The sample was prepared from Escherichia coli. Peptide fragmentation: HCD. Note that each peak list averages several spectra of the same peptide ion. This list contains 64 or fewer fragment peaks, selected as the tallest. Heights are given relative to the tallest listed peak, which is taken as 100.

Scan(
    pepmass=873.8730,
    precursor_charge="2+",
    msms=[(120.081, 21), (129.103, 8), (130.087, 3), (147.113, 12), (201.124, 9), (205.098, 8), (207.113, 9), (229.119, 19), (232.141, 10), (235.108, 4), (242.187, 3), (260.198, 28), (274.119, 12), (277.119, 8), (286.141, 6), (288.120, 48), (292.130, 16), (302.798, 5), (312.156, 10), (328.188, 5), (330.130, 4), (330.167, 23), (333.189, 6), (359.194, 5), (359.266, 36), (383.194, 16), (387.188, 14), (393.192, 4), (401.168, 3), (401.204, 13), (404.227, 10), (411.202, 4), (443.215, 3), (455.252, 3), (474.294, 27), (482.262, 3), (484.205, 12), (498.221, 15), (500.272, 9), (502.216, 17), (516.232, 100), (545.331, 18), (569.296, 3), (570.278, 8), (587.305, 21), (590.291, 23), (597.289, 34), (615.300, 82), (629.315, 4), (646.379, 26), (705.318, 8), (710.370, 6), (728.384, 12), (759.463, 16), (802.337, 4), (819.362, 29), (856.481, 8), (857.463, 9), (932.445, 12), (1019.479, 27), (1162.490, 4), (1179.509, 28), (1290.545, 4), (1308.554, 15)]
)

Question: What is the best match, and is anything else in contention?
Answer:
  FGSFEC[Carbamidomethyl]SINDGEATGR - 99%

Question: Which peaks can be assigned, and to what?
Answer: 819.362 y8; 1179.509 y11; 1019.479 y10; 590.291 y6; 120.081 imm. F; 292.130 b3; 1308.554 y12; 932.445 y9; 274.119 b3-H2O; 404.227 y4; 232.141 y2; 705.318 y7; 205.098 b2; 333.189 y3; 802.337 y8-NH3; 1290.545 y12-H2O; 1162.490 y11-NH3